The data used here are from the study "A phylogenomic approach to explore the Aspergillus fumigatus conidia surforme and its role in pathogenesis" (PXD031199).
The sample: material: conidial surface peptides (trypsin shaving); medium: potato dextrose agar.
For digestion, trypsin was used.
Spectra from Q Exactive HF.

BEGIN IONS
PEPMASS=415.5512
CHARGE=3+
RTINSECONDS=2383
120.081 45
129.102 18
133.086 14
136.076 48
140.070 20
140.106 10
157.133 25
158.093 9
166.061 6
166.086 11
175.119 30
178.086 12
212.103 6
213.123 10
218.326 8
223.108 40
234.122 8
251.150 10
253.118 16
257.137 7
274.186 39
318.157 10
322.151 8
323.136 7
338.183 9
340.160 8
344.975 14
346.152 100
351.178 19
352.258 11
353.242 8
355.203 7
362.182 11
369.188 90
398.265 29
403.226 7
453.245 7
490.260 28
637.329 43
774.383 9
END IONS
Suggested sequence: QTQLHFSEVR
Probability correct: 99%
Runners-up: -
Modifications: none
Chemical formula: C54H85N17O17
Theoretical neutral mass: 1243.6309 Da
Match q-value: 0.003
Ions assigned: Imm-F at 120.081, y1-NH3 at 158.093, y1 at 175.119, b2-H2O at 212.103, y2 at 274.186, b3-H2O at 340.160, b6-H2O++ at 369.188, y3 at 403.226, b4-H2O at 453.245, y4 at 490.260, y5 at 637.329, y6 at 774.383